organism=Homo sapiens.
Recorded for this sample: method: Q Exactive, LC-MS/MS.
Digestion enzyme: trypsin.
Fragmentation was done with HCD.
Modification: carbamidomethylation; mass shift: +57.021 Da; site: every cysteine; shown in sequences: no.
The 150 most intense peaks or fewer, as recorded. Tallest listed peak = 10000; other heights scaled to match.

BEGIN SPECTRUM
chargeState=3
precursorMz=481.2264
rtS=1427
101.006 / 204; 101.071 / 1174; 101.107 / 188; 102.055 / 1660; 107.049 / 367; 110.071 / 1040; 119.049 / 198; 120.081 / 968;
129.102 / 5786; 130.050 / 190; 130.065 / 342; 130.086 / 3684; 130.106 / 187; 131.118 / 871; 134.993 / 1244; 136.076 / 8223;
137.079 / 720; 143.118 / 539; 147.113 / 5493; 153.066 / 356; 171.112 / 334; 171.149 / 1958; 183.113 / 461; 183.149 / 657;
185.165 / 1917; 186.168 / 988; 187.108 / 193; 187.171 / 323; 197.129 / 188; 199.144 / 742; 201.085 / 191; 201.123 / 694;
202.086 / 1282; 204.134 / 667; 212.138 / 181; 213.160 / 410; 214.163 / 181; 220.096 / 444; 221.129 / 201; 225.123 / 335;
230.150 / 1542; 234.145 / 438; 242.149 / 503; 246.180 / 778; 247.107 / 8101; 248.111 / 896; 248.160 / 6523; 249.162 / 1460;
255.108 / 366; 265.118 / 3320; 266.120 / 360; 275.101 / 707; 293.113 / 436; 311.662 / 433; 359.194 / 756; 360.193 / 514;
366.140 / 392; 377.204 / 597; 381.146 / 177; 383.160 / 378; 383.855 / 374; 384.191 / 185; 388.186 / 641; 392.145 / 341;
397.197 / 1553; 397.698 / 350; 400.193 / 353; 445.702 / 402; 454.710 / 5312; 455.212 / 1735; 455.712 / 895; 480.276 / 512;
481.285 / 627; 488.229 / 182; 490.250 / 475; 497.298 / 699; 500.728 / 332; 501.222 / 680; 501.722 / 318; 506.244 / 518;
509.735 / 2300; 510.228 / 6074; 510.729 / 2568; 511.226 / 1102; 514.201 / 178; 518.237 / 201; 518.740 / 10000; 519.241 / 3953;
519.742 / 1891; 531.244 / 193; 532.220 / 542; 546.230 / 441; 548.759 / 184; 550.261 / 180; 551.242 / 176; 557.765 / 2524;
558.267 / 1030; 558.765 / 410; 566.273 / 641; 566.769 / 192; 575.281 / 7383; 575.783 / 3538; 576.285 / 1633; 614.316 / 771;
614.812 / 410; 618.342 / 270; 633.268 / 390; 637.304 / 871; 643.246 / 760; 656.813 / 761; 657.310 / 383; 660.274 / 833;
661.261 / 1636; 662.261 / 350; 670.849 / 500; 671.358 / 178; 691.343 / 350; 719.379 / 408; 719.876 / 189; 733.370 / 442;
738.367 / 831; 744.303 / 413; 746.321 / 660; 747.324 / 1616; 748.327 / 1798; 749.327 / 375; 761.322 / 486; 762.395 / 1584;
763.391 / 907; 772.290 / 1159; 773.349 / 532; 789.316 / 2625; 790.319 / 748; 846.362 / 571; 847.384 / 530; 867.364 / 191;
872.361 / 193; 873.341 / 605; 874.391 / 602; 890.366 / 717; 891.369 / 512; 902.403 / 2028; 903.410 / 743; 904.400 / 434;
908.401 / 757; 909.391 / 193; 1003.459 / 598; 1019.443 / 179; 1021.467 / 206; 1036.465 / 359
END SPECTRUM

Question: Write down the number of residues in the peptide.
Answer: 11 residues in total.

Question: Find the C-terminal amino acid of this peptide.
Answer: That is lysine (K).

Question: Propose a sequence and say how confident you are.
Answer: EYLQDRMEETK - confident, 99%

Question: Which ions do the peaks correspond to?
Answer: 101.071: immonium Q; 101.107: immonium K; 102.055: a1; 129.102: y1-H2O; 130.086: y1-NH3; 136.076: immonium Y; 137.079: immonium Y+i; 147.113: y1; 230.150: y2-H2O; 242.149: int. LQ; 248.160: y2; 249.162: y2+i; 265.118: a2; 266.120: a2+i; 275.101: b2-H2O; 293.113: b2; 359.194: y3-H2O; 377.204: y3; 383.855: y9^3; 384.191: y9^3+i; 388.186: b3-H2O; 397.197: y6^2; 397.698: y6^2+i; 400.193: int. QDR; 445.702: y7-H2O^2; 454.710: y7^2; 455.212: y7^2+i; 455.712: y7^2+2i; 506.244: y4; 509.735: y8-H2O^2; 510.228: y8-NH3^2; 510.729: y8-NH3^2+i; 511.226: y8-NH3^2+2i; 518.740: y8^2; 519.241: y8^2+i; 519.742: y8^2+2i; 532.220: int. DRME; 546.230: int. RMEE; 566.273: y9-H2O^2; 575.281: y9^2; 575.783: y9^2+i; 576.285: y9^2+2i; 656.813: y10^2; 657.310: y10^2+i; 1019.443: y8-NH3; 1036.465: y8